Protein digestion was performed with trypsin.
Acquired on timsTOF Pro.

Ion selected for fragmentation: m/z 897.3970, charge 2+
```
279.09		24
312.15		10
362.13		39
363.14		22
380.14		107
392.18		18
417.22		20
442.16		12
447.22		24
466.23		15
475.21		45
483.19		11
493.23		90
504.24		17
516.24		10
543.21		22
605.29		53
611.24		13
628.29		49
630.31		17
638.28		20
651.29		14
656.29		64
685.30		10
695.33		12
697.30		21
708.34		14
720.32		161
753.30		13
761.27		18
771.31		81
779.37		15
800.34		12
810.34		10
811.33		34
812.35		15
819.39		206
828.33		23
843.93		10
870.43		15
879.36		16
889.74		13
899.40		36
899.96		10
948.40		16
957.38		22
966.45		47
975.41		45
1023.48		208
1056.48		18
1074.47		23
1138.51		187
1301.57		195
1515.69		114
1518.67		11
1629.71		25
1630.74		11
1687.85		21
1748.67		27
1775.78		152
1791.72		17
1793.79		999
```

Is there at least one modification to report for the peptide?
No modification to report.

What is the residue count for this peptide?
Length: 16 residues.

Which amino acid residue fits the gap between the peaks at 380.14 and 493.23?
Between the peaks lies a gap of 113.09, matching leucine or isoleucine (L/I), for which the residue mass is 113.08.

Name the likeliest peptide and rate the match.
- YDTIYDGFVDTSNGAR - confident

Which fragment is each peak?
- 279.09: b2
- 362.13: b3-H2O
- 380.14: b3
- 392.18: int. IYD
- 417.22: y4
- 475.21: b4-H2O
- 493.23: b4
- 504.24: y5
- 605.29: y6
- 628.29: a5
- 638.28: b5-H2O
- 651.29: y12^2
- 656.29: b5
- 720.32: y7
- 753.30: b6-H2O
- 771.31: b6
- 800.34: a7
- 819.39: y8
- 828.33: b7
- 957.38: b8-H2O
- 966.45: y9
- 975.41: b8
- 1023.48: y10
- 1074.47: b9
- 1138.51: y11
- 1301.57: y12
- 1515.69: y14
- 1630.74: y15
- 1793.79: prec

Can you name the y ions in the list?
y4, y5, y6, y7, y8, y9, y10, y11, y12, y14 and y15.

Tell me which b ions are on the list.
b2, b3, b4, b5, b6, b7, b8 and b9.

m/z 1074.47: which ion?
The m/z 1074.47 peak is b9, meaning the first 9 residues (YDTIYDGFV), charge 1+.

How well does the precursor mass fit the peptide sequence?
The calculated m/z is 897.4025, so the error is -6.1 ppm.